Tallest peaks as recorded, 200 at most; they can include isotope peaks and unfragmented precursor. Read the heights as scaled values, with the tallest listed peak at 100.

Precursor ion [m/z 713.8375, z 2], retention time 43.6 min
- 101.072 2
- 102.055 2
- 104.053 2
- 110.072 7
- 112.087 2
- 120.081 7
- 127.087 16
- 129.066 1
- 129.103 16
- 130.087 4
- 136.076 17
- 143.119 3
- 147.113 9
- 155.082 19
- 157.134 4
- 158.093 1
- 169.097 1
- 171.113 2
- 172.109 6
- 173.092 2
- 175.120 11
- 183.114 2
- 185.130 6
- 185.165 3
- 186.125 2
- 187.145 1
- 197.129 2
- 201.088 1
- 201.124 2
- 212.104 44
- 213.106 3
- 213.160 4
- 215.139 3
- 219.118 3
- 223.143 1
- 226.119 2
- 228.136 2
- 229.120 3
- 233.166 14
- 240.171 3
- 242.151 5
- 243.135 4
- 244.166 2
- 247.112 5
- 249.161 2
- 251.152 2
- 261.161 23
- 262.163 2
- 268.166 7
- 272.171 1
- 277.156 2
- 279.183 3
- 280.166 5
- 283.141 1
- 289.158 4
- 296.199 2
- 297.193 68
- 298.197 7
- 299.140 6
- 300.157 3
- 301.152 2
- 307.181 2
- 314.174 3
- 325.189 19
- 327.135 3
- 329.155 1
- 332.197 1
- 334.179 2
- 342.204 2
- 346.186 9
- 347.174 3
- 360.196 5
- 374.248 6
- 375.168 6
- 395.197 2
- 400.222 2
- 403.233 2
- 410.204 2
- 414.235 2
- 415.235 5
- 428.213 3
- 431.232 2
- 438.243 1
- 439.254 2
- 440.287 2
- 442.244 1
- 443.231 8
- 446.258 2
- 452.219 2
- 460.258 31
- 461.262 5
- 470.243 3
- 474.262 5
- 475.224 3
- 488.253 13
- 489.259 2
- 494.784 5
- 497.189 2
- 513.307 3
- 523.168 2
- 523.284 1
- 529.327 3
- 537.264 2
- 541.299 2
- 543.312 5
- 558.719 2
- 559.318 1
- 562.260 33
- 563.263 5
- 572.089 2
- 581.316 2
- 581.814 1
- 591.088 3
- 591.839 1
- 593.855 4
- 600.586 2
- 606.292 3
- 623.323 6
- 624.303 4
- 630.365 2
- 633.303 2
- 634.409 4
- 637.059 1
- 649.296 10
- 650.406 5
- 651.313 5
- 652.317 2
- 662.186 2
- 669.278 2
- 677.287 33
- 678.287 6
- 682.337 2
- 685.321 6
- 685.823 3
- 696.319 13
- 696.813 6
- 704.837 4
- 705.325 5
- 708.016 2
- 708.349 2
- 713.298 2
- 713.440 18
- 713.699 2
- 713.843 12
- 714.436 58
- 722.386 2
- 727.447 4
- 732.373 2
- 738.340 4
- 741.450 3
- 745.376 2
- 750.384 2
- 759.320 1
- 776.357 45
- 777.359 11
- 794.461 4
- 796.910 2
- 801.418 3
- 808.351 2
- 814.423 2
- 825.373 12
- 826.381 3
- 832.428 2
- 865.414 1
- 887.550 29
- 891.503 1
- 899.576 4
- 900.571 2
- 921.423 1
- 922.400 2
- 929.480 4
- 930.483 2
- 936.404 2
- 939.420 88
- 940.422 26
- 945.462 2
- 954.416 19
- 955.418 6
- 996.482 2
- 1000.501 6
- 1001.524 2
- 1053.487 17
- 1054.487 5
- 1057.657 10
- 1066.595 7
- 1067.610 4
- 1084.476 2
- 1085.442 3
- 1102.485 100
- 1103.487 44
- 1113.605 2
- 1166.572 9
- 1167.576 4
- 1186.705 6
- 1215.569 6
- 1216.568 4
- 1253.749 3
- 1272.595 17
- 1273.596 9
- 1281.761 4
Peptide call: GPGLYYVDSEGNR
ID confidence: 99%
Modifications: none
Chemical formula: C62H91N17O22
Calculated mass: 1425.6525 Da
Precursor mass error: +5.6 ppm
Bonds covered: 11 of 12
Protein: Proteasome subunit beta type-5 (PSMB5, P28074)
Measured neutral mass: 1425.660 Da
Order not shown by the fragments: G11-N12
Peak assignments:
102.06 immonium E
112.09 immonium R-NH3
127.09 a2
136.08 immonium Y
143.12 int. GL-CO
155.08 b2
158.09 y1-NH3
171.11 int. GL
175.12 y1
212.10 b3
213.11 b3 13C
249.16 int. LY-CO
268.17 int. PGL
277.16 int. LY
297.19 a4
298.20 a4 13C
299.14 int. YY-CO
307.18 b4-H2O
325.19 b4
327.14 int. YY
329.16 y3-NH3
334.18 int. GLY
346.19 y3
431.23 int. PGLY
460.26 a5
461.26 a5 13C
470.24 b5-H2O
475.22 y4
488.25 b5
489.26 b5 13C
562.26 y5
563.26 y5 13C
623.32 a6
633.30 b6-H2O
651.31 b6
652.32 b6 13C
677.29 y6
678.29 y6 13C
685.32 y12++
685.82 y12++ 13C
704.84 prec-H2O++
705.33 prec-NH3++
722.39 a7
732.37 b7-H2O
750.38 b7
776.36 y7
777.36 y7 13C
865.41 b8
922.40 y8-NH3
939.42 y8
940.42 y8 13C
1084.48 y9-H2O
1102.49 y9
1103.49 y9 13C
1215.57 y10
1216.57 y10 13C
1272.60 y11
1273.60 y11 13C
Likely co-fragmented peptide: GALEGLPRPPPPVK/2 at m/z 714.43, with b2 129.07, y1 147.11, b3 242.15, b5 428.21, y4 440.29, b6 541.30, y8 887.55, b9 891.50, y10 1057.66, y11 1186.71

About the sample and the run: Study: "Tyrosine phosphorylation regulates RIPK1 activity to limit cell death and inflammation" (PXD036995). The material is from Homo sapiens. The study asks how tyrosine phosphorylation of RIPK1 regulates TNF-induced cell death and inflammation. For the proteomics part, Flag-tagged human RIPK1 was overexpressed in HEK293T cells and immunoprecipitated to identify associated proteins, including candidate kinases, by LC-MS/MS of excised gel bands. Experimental condition: strain: HEK293T; material: cells; genotype: overexpression of Flag-tagged human RIPK1; treatment: anti-Flag pull-down of Flag-RIPK1; extract: anti-Flag immunoprecipitate, in-gel tryptic digest. The protease here was trypsin. Instrument = Orbitrap Fusion; fragmentation = HCD.